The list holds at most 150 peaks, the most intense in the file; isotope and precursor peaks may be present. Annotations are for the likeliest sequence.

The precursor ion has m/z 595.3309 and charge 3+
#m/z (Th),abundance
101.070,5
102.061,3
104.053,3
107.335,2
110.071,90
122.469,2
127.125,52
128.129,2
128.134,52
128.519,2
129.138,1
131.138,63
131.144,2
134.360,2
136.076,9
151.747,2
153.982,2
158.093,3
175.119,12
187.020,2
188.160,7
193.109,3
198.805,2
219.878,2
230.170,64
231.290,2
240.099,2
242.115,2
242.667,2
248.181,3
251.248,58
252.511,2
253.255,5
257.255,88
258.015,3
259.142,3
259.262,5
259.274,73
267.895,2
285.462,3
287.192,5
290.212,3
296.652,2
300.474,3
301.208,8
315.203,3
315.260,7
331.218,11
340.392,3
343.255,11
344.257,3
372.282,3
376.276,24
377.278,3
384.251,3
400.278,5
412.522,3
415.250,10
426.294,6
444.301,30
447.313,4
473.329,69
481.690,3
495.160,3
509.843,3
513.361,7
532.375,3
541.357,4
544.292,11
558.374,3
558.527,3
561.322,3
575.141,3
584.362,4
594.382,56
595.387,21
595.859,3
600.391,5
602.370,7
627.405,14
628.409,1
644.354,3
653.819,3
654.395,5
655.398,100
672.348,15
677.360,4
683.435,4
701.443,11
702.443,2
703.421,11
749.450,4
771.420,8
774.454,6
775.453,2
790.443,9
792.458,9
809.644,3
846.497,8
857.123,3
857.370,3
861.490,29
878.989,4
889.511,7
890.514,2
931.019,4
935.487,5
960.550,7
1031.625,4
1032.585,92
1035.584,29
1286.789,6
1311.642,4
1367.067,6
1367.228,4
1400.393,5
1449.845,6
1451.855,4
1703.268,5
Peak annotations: {"376.28": "y1", "473.33": "y2", "602.37": "y3", "703.42": "y4", "774.45": "y5", "861.49": "y6", "331.22": "b1", "444.30": "b2", "541.36": "b3", "655.40": "b4", "792.46": "b5", "1311.64": "b10", "584.36": "y3-H2O", "426.29": "b2-H2O", "513.36": "a3", "627.41": "a4", "104.05": "Imm-M", "110.07": "Imm-H", "230.17": "intact tag", "127.13": "reporter", "128.13": "reporter", "128.13": "reporter", "129.14": "reporter", "131.14": "reporter", "131.14": "reporter", "377.28": "y1 isotope", "628.41": "a4 isotope", "775.45": "y5 isotope"}
Sequence: [+229.1629]-TLPNHMSATEPK[+229.1629] - 0.99
Formula: C72[13C]8H132N18[15N]2O23S | Calculated mass: 1782.9704 Da | Error: +0.3 ppm | Matched intensity: 46% | Species: Mytilus galloprovincialis

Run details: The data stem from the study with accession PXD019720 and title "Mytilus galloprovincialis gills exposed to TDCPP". The analysed material came from Mytilus galloprovincialis. The enzyme used for digestion was trypsin. Acquired on LTQ Orbitrap Elite.